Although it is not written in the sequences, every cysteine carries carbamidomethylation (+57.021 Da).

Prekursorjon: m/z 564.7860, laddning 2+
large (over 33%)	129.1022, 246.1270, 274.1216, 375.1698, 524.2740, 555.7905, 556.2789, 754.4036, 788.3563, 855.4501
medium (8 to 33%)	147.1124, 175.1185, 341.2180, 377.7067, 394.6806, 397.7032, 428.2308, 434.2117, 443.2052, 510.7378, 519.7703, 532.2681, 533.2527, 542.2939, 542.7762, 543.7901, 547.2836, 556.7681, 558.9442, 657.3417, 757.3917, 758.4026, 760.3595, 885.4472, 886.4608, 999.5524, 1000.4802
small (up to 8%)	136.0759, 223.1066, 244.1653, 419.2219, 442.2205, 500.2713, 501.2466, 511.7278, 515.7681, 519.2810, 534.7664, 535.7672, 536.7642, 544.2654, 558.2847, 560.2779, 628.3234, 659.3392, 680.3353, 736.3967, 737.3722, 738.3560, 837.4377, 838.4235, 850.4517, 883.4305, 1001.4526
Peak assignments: {"y1+ +K": 147.1124, "y2+ +P": 244.1653, "y3+ +P": 341.2180, "y4+ +C": 501.2466, "y6+ +PR": 754.4036, "y6++": 377.7067, "y7+ +T": 855.4501, "y7++": 428.2308, "b2+ +CL": 274.1216, "b3+ +T": 375.1698, "b5+ +PR": 628.3234, "b6+ +C": 788.3563, "b6++": 394.6806, "b7++ +P": 443.2052, "y1-H2O+": 129.1022, "y6-NH3+": 737.3722, "y7-H2O+": 837.4377, "y7-NH3+": 838.4235, "y7-H2O++": 419.2219, "a2+": 246.1270, "a6+": 760.3595, "p-NH3++": 556.2789}
Call: CLTPRCPPK, 99%
Modifications: only the fixed ones | Molecular formula: C47H81N15O13S2 | Mass error: -0.5 ppm | Share of listed intensity explained: 56% | Measured neutral mass: 1127.557 Da

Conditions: The sample: run type: standard. Which fragmentation method? HCD. Material: synthetic peptides.